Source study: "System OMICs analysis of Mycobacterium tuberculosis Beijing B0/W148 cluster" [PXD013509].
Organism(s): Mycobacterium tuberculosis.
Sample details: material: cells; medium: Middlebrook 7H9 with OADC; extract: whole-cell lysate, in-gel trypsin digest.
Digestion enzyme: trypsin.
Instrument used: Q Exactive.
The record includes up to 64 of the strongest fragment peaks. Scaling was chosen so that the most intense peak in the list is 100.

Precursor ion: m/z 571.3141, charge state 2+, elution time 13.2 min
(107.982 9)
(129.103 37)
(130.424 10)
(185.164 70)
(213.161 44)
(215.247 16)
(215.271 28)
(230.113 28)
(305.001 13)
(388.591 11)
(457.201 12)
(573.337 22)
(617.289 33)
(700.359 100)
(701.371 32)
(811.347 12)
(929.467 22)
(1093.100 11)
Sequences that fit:
  LVTQPGTSNPK | 0.60
Peak identities:
700.359 → y_7+
929.467 → y_9+
213.161 → b_2+
129.103 → y_1-H2O+
185.164 → a_2+
230.113 → TQ internal
457.201 → PGTSN internal